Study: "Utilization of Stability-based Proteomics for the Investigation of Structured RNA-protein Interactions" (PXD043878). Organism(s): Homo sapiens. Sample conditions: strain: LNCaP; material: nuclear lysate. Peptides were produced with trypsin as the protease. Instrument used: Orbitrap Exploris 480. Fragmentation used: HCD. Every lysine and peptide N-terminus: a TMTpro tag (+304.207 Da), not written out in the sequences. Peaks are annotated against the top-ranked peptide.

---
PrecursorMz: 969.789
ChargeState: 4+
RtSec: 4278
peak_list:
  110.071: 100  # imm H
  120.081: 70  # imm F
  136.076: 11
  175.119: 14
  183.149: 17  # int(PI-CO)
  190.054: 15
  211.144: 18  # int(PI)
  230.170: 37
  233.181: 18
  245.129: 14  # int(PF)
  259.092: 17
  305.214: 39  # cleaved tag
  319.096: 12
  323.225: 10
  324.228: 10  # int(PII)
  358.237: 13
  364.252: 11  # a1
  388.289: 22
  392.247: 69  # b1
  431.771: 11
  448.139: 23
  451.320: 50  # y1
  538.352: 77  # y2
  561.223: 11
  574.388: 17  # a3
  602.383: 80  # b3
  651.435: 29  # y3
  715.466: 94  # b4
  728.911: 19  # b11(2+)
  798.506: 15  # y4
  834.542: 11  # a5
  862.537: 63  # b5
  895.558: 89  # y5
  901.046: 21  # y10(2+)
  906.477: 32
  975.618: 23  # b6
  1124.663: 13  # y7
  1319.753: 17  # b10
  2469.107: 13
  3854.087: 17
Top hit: SPIIFIGTGEHIDDFEPFKTQPFISK
Est. probability: 99%
Chemical formula: C164[13C]21H282N34[15N]6O49
Share of listed intensity explained: 78%
Cleavages seen: 14 of 25
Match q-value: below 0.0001
From protein: Signal recognition particle subunit SRP54 (SRP54, P61011)
Position in protein: 268-293
Species: Homo sapiens
Order not fixed by the main ion series: P2-I3, G7-E10, I12-E16, P17-K19, T20-Q21